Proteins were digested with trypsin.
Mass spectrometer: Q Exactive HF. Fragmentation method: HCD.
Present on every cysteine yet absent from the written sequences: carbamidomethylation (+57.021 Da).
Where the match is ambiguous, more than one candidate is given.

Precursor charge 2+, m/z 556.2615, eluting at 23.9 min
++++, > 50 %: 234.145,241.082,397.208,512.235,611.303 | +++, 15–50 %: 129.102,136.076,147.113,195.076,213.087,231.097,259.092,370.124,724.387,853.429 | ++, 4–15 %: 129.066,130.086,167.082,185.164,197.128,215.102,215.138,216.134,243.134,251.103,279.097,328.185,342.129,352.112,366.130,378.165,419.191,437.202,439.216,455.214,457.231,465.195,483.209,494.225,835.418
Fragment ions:
- 147.113: y_1
- 234.145: y_2
- 397.208: y_3
- 512.235: y_4
- 611.303: y_5
- 724.387: y_6
- 853.429: y_7
- 259.092: b_2
- 129.102: y_1-H2O
- 130.086: y_1-NH3
- 216.134: y_2-H2O
- 494.225: y_4-H2O
- 835.418: y_7-H2O
- 241.082: b_2-H2O
- 370.124: b_3-H2O
- 483.209: b_4-H2O
- 231.097: a_2
- 215.102: int. VD
- 215.138: int. EL-CO
- 243.134: int. EL
- 251.103: int. YS
- 279.097: int. DY
- 328.185: int. LVD
- 366.130: int. DYS
- 378.165: int. VDY
- 457.231: int. ELVD
- 465.195: int. VDYS
- 136.076: imm(Y)
Peptide: EEELVDYSK - very high, 99%
Molecular formula: C48H74N10O20; Calculated monoisotopic mass: 1110.5081 Da; Measured neutral mass: 1110.508 Da